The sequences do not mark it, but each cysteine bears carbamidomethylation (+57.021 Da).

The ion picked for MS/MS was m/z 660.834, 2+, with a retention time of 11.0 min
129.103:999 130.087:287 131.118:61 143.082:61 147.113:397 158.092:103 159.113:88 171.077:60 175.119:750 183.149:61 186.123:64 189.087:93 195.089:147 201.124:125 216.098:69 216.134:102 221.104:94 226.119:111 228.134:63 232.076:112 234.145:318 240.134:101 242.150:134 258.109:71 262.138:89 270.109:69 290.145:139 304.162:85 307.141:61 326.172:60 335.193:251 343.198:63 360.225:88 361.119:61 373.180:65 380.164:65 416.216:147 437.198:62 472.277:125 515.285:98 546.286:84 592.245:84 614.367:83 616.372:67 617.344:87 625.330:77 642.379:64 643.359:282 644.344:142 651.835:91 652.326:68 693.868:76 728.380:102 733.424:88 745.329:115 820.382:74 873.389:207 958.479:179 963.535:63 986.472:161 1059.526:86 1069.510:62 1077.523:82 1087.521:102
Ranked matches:
#1 ACEIRDQITSK | secure, 99%
Molecular formula: C53H93N17O20S; Calculated monoisotopic mass: 1319.6503 Da; Cleavages seen: 7 of 10
Assignments: y1-H2O at 129.103, y1-NH3 at 130.087, y1 at 147.113, y2-H2O at 216.134, b2 at 232.076, y2 at 234.145, b5-NH3^2 at 307.141, y3 at 335.193, int. QIT at 343.198, b3 at 361.119, b7^2 at 437.198, parent-NH3^2 at 652.326, b6 at 745.329, b7 at 873.389, a8 at 958.479, b8 at 986.472, a9 at 1059.526, b9-H2O at 1069.510, b9 at 1087.521

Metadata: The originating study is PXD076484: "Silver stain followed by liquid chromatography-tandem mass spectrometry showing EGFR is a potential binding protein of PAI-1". The analysed material came from Homo sapiens. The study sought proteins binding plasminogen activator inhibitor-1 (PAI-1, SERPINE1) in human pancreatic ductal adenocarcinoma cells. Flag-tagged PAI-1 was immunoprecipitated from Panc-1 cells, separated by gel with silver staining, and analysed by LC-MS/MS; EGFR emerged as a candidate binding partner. Sample conditions: strain: Panc-1; material: pancreatic ductal adenocarcinoma cells; treatment: pull-down with bait Flag-PAI-1; extract: anti-Flag immunoprecipitate. Proteins were digested with trypsin. Instrument used: Q Exactive Plus. Fragmentation used: HCD.